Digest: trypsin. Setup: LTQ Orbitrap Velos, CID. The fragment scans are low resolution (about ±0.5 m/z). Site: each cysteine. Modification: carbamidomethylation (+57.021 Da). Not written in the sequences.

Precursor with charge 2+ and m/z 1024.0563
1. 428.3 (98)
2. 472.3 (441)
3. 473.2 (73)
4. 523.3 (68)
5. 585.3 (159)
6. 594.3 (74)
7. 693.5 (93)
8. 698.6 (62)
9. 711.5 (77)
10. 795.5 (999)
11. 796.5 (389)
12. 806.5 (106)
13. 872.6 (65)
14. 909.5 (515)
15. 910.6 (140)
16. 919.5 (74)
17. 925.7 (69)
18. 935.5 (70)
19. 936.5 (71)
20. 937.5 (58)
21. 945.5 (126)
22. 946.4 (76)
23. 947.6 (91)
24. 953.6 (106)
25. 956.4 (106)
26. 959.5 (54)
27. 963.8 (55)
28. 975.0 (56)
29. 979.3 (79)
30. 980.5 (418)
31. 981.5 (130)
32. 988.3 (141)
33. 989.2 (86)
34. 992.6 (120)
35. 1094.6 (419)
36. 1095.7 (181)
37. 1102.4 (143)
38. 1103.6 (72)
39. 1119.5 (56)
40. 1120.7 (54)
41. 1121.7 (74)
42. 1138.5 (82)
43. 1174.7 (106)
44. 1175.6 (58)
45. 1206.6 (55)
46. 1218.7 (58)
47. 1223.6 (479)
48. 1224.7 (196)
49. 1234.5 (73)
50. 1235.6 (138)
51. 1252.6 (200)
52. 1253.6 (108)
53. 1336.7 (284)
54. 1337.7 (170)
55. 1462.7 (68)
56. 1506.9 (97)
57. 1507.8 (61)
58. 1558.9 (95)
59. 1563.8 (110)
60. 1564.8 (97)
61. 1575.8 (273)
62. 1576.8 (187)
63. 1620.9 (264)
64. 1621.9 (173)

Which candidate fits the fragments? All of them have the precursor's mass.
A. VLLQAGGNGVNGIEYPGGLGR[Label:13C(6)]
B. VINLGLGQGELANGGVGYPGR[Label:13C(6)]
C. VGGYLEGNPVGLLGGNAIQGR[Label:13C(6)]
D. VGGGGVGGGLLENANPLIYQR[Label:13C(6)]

Selected: D, VGGGGVGGGLLENANPLIYQR[Label:13C(6)]. Matching b and y ions: 3 for A, 8 for B, 2 for C and 20 for D.

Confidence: 99%
Assigned peaks: 472.3 is y3 | 473.2 is y3 M+1 | 523.3 is b8-H2O | 585.3 is y4 | 698.6 is y5 | 711.5 is b10 | 795.5 is y6 | 796.5 is y6 M+1 | 806.5 is b11-H2O | 909.5 is y7 | 910.6 is y7 M+1 | 935.5 is b12-H2O | 953.6 is b12 | 975.0 is y20++ | 980.5 is y8 | 981.5 is y8 M+1 | 1094.6 is y9 | 1095.7 is y9 M+1 | 1138.5 is b14 | 1206.6 is y10-NH3 | 1223.6 is y10 | 1224.7 is y10 M+1 | 1234.5 is b15-H2O | 1235.6 is b15-NH3 | 1252.6 is b15 | 1253.6 is b15 M+1 | 1336.7 is y11 | 1337.7 is y11 M+1 | 1462.7 is b17 | 1506.9 is y13 | 1507.8 is y13 M+1 | 1558.9 is b18-NH3 | 1563.8 is y14 | 1564.8 is y14 M+1 | 1575.8 is b18 | 1576.8 is b18 M+1 | 1620.9 is y15 | 1621.9 is y15 M+1